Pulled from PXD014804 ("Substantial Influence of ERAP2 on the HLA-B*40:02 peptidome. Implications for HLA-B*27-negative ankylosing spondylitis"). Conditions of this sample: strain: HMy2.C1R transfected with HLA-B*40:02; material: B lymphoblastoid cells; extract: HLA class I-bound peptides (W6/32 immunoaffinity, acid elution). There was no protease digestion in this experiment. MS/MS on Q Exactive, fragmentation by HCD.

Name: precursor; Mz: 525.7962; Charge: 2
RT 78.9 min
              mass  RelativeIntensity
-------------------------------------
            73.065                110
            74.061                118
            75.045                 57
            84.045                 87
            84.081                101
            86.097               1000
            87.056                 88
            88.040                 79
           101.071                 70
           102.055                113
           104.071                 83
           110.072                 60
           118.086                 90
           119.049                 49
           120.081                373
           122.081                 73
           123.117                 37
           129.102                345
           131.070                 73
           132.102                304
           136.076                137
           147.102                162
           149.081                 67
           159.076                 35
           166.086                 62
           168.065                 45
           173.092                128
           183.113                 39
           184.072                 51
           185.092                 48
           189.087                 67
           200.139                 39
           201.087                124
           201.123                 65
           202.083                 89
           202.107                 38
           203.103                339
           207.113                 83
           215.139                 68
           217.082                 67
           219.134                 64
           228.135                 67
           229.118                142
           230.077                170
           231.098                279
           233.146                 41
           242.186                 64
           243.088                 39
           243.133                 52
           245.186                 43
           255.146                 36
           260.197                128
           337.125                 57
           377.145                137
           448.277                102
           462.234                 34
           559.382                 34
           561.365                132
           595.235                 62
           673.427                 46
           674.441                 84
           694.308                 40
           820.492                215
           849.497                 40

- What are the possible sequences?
  TEFNSLVKL - confident, 99%

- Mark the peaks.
  74.061 a1 | 84.045 imm(E-H2O) | 84.081 imm(K-NH3) | 86.097 imm(L/I) | 87.056 imm(N) | 102.055 imm(E) | 120.081 imm(F) | 132.102 y1 | 203.103 a2 | 231.098 b2 | 242.186 y2-H2O | 260.197 y2 | 462.234 internal FNSL | 559.382 y5 | 673.427 y6 | 820.492 y7

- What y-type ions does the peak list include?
  y1, y2, y5, y6 and y7.

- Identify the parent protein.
  eIF-2-alpha kinase GCN2 (EIF2AK4, Q9P2K8), residues 345 to 353.

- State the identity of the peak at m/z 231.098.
  Identity of m/z 231.098: b2 - the first 2 residues (TE), charge 1+.